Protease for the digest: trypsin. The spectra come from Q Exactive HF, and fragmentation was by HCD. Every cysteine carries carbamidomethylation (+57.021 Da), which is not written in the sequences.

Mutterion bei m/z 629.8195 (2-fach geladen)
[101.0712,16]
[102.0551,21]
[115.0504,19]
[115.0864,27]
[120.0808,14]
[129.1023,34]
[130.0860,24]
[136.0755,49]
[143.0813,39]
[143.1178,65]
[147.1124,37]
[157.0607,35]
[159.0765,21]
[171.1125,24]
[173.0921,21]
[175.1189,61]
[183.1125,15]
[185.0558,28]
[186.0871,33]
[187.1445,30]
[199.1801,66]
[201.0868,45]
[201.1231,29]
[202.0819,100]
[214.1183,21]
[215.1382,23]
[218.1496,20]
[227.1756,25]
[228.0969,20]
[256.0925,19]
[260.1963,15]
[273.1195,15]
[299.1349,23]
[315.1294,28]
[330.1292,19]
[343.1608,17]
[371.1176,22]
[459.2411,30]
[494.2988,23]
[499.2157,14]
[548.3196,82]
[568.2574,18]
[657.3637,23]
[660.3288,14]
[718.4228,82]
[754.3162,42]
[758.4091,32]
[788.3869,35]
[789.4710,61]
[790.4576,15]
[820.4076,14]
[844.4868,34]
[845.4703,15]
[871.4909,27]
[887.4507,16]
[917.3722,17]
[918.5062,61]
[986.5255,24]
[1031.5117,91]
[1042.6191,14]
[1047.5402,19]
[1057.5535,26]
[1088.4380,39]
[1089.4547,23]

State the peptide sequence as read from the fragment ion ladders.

The precursor has m/z 629.8195 and charge 2+, which gives a neutral mass of 1257.624 Da.

The y-ion series, read from the C-terminus, with a start of 19.018 (water plus a proton):
y1 147.1124: +128.0946 = K
y2 260.1963: +113.0839 = L/I
y4 494.2988: +234.1025 = a gap that could be A + Y, or F + S, or H + P
y5 657.3637: +163.0649 = Y
y6 758.4091: +101.0454 = T
y7 871.4909: +113.0818 = L/I
y8 986.5255: +115.0346 = D
y9 1057.5535: +71.0280 = A
From the last y ion to the whole peptide (MH+): 201.08 = a gap that could be N + S

b fragments, read from the N-terminus, starting with one proton (1.007):
b2 202.0819: +201.0746 = a gap that could be N + S
b3 273.1195: +71.0376 = A

Partial sequence: [201.0746 Da]ADLTY[234.1025 Da]LK. Each L may be isoleucine.

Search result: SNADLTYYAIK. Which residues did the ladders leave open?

201.0746 Da is SN, whose residues add up to 201.075.
234.1025 Da is YA, whose residues add up to 234.100.
Peptide mass: 1257.624 Da (calculated).

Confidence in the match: 0.99
Fragment assignments: 129.10 -> y(1)-H2O; 130.09 -> y(1)-NH3; 136.08 -> immonium Y; 147.11 -> y(1); 185.06 -> b(2)-NH3; 202.08 -> b(2); 256.09 -> b(3)-NH3; 260.20 -> y(2); 273.12 -> b(3); 371.12 -> b(4)-NH3; 494.30 -> y(4); 499.22 -> TYYA internal; 657.36 -> y(5); 758.41 -> y(6); 871.49 -> y(7); 986.53 -> y(8); 1057.55 -> y(9)